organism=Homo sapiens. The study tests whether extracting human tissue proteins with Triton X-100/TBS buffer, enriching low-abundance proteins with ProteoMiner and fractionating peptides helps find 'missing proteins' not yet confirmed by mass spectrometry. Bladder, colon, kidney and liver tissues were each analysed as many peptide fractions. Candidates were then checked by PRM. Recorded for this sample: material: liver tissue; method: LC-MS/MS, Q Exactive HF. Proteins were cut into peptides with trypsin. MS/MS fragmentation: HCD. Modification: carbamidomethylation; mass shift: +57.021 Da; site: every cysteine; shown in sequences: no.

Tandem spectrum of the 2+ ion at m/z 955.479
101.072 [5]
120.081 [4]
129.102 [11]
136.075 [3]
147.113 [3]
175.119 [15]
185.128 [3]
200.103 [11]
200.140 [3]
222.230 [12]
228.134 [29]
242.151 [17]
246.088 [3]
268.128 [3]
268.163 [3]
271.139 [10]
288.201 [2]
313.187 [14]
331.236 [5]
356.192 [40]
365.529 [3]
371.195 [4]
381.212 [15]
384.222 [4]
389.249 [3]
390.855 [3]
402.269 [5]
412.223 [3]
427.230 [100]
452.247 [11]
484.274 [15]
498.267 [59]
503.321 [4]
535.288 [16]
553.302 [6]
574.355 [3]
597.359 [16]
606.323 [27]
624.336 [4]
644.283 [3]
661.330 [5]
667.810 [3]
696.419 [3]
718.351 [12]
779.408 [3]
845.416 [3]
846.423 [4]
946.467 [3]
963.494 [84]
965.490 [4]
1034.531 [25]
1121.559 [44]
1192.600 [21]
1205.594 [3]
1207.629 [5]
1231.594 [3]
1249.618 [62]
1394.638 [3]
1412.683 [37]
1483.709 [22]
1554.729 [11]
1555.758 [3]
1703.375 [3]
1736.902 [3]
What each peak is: 101.072 [immonium Q], 136.075 [immonium Y], 175.119 [y(1)], 200.103 [internal-QA], 200.140 [a(2)], 228.134 [b(2)], 242.151 [internal-LQ], 271.139 [internal-QAA], 288.201 [y(2)], 313.187 [internal-LQA], 356.192 [b(3)], 384.222 [internal-LQAA], 389.249 [y(3)], 427.230 [b(4)], 498.267 [b(5)], 661.330 [b(6)], 718.351 [b(7)], 779.408 [y(7)], 946.467 [p-18(2+)], 963.494 [y(9)], 1034.531 [y(10)], 1121.559 [y(11)], 1192.600 [y(12)], 1249.618 [y(13)], 1412.683 [y(14)], 1483.709 [y(15)]
Matches:
#1 [+43.0058]-ALQAAYGASAPSMTSATLR - 99%
Modified residues: carbamylation on the N-terminus
Theoretical neutral mass: 1908.9364 Da
Bond coverage: 13 of 18
From protein: Aldo-keto reductase family 7 member A3 (AKR7A3, O95154)
Position in protein: 251-269
Measured neutral mass: 1908.943 Da